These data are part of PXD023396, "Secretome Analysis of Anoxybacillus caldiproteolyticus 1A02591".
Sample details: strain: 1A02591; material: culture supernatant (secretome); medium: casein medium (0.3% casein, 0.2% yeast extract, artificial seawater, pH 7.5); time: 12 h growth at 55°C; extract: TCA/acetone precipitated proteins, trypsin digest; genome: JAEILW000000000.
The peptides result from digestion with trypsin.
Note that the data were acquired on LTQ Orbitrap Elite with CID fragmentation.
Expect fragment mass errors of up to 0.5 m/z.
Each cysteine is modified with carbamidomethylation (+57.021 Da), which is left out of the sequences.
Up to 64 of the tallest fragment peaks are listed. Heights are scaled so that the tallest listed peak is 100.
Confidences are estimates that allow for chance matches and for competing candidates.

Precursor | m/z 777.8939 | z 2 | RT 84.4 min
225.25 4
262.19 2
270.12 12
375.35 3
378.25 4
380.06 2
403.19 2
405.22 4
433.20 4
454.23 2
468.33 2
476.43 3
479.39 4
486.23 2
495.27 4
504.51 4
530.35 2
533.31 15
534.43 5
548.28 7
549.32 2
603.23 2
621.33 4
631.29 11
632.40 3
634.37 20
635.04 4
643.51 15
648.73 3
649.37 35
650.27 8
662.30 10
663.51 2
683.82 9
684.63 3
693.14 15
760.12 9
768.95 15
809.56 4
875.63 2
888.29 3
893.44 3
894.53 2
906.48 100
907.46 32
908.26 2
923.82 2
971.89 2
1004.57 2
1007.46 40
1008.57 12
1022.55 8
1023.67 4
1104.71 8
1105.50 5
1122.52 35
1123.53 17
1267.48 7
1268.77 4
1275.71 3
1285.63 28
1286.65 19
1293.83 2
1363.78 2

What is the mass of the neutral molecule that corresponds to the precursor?
Evaluating 2 × (m/z − 1.00728) gives 1553.773 Da.

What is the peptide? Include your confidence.
GLVYDTPFEGTLSR (0.99)

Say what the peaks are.
* 262.19 = y(2)
* 270.12 = b(3)
* 375.35 = y(3)
* 433.20 = b(4)
* 476.43 = y(4)
* 495.27 = y(9)-18^2+
* 504.51 = y(9)^2+
* 530.35 = b(5)-18
* 533.31 = y(5)
* 534.43 = y(5) isotope
* 548.28 = b(5)
* 549.32 = b(5) isotope
* 621.33 = a(6)
* 631.29 = b(6)-18
* 632.40 = b(6)-18 isotope
* 634.37 = y(11)-18^2+
* 643.51 = y(11)^2+
* 649.37 = b(6)
* 650.27 = b(6) isotope
* 662.30 = y(6)
* 683.82 = y(12)-18^2+
* 693.14 = y(12)^2+
* 768.95 = parent-18^2+
* 809.56 = y(7)
* 893.44 = b(8)
* 894.53 = b(8) isotope
* 906.48 = y(8)
* 907.46 = y(8) isotope
* 1004.57 = b(9)-18
* 1007.46 = y(9)
* 1008.57 = y(9) isotope
* 1022.55 = b(9)
* 1023.67 = b(9) isotope
* 1122.52 = y(10)
* 1123.53 = y(10) isotope
* 1275.71 = b(12)-18
* 1285.63 = y(11)
* 1286.65 = y(11) isotope